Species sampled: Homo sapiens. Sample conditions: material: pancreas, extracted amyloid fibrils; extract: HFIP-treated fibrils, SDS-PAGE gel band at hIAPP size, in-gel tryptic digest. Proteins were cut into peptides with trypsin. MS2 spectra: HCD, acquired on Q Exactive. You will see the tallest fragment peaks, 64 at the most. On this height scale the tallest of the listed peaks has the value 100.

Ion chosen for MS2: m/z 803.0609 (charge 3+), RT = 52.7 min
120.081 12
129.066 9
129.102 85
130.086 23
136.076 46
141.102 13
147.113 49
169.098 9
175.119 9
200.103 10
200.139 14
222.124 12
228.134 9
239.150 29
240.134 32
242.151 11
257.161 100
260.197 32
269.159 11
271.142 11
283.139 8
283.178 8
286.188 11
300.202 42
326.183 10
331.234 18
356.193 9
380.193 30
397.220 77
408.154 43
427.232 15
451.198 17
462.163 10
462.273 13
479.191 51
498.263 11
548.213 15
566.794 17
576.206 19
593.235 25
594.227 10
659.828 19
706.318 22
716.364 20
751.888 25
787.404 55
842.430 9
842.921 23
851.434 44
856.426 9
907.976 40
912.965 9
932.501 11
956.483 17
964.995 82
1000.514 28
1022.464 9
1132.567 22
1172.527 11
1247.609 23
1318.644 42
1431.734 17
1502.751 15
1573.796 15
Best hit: KQC[Trioxidation]ANLQAAIADAEQRGEMALK
Match probability: 0.80
Assigned peaks: y1 147.11, y2 260.20, y3 331.23, y4 462.27, y8 932.50, y10 1132.57, y10++ 566.79, y11 1247.61, y12 1318.64, y12++ 659.83, y13 1431.73, y13++ 716.36, y14 1502.75, y14++ 751.89, y15 1573.80, y15++ 787.40, y16++ 851.43, y17++ 907.98, y18++ 965.00, y19++ 1000.51, b2 257.16, b3 408.15, b4 479.19, b5 593.24, b6 706.32, y1-H2O 129.10, y1-NH3 130.09, y16-H2O++ 842.43, y16-NH3++ 842.92, y18-NH3++ 956.48, b2-H2O 239.15, b2-NH3 240.13, b2-H2O++ 120.08, b4-NH3 462.16, b5-NH3 576.21, a4 451.20, internal-QA 200.10, internal-NL-CO 200.14, internal-NL 228.13, internal-LQ 242.15, internal-QAA 271.14, internal-NLQ 356.19, internal-ANLQ 427.23